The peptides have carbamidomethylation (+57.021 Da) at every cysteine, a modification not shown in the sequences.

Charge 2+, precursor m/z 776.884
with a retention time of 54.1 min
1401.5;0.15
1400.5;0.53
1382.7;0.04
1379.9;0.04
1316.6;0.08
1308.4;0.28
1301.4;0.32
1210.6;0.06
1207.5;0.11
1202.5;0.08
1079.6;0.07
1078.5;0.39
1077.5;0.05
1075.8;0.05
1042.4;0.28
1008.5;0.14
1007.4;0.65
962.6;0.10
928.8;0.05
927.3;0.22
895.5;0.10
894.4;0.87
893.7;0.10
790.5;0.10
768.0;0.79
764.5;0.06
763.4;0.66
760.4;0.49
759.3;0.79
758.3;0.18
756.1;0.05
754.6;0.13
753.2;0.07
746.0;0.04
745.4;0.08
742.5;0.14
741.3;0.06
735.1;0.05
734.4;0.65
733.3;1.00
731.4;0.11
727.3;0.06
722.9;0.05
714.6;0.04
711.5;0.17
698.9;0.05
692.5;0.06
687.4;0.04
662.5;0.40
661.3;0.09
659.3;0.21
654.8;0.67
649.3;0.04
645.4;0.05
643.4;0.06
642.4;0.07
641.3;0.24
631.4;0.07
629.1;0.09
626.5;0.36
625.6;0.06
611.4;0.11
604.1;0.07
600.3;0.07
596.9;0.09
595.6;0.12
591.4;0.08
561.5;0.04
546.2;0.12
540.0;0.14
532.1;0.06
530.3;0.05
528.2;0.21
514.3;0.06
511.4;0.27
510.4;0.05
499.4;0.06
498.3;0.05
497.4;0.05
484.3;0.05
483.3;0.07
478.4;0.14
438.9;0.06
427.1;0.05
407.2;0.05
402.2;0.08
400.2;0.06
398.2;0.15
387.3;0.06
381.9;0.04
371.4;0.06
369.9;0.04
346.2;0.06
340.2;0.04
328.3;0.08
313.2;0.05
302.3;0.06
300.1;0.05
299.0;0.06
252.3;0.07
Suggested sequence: MLTEAIMHDCVVK(+6.02)
Match probability: 99%
PTMs: a heavy SILAC label on K13
Chemical formula: C59[13C]6H111N17O20S3
Theoretical neutral mass: 1551.7555 Da
Intensity explained: 52%
Cleavages seen: 12 of 12
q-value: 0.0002
Precursor neutral mass: 1551.753 Da
Order taken from the database: none
Assigned peaks:
252.3,y2
346.2,b3
511.4,y4
528.2,b5-H2O
540.0,y9²⁺
546.2,b5
626.5,y5
641.3,b6-H2O
642.4,b6-H2O iso1
654.8,y11²⁺
659.3,b6
711.5,y12²⁺
745.4,y6-H2O
763.4,y6
764.5,y6 iso1
768.0,p-H2O²⁺
790.5,b7
894.4,y7
895.5,y7 iso1
927.3,b8
1007.4,y8
1008.5,y8 iso1
1042.4,b9
1078.5,y9
1079.6,y9 iso1
1202.5,b10
1207.5,y10
1301.4,b11
1308.4,y11
1400.5,b12
1401.5,b12 iso1

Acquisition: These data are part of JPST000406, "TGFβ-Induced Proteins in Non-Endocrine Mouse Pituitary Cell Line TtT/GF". Organism(s): Mus musculus. Sample details: strain: TtT/GF; material: cultured cells; silac mix: vehicle (light) and TGFβ (heavy); fraction: fraction 8. The protein sample was treated with trypsin for digestion. Acquisition was done on LTQ Orbitrap. Fragments were measured at unit resolution, so match them within 0.5 m/z.